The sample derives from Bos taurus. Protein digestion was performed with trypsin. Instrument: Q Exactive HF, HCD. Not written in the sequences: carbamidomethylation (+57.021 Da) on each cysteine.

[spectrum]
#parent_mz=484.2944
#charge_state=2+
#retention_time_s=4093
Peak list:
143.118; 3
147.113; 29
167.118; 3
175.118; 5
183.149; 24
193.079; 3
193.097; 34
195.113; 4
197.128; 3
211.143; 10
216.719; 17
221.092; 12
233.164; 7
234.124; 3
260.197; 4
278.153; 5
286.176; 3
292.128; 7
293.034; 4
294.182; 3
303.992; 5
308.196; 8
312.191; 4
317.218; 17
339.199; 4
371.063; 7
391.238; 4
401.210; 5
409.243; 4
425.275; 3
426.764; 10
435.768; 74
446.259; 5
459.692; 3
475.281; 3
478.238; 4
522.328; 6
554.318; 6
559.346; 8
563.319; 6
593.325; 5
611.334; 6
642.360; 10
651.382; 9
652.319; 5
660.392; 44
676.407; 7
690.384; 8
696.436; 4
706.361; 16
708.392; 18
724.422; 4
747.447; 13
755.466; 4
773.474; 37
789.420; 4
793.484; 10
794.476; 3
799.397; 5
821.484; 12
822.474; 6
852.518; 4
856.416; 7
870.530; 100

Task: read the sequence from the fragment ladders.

The neutral mass of the precursor (m/z 484.2944, 2+) is 966.574 Da.

y ladder, read from the C-terminal end, beginning with water plus a proton (19.018):
y1 147.113: +128.095 = K
y2 260.197: +113.084 = L/I
y3 317.218: +57.021 = G
y4 446.259: +129.041 = E
y5 559.346: +113.087 = L/I
y6 660.392: +101.046 = T
y7 773.474: +113.082 = L/I
y8 870.530: +97.056 = P
Delta (MH+ - last y): 97.05 = P

b ladder (N-terminus first), start = proton (1.007):
b2 195.113: +194.106 = tentatively P + P
b3 308.196: +113.083 = L/I
b4 409.243: +101.047 = T
b5 522.328: +113.085 = L/I
b? 708.392: +186.064 = possibly W, or A + D, or E + G (order not shown)
b? 821.484: +113.092 = L/I
Gap from the last b ion to MH+ - H2O: 128.09 = K

PPLTLEGIK, calculated mass 966.575 Da, is the peptide that was matched. The steps do not tell L from I, so the letters chosen there are not shown by the ladders.

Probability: 0.99
Peak annotations:
ion	m/z
y1	147.113
y2	260.197
y3	317.218
y4	446.259
y5	559.346
y6	660.392
y7	773.474
y8	870.530
y8(2+)	435.768
b2	195.113
b3	308.196
b4	409.243
b5	522.328
b7	708.392
b8	821.484
y7-18	755.466
y8-18	852.518
y8-18(2+)	426.764
b4-18	391.238
b7-18	690.384
a2	167.118
a8	793.484
internal PL-28	183.149
internal PL	211.143
internal PLT-18	294.182
internal PLT	312.191
internal PLTL	425.275
internal PLTLE	554.318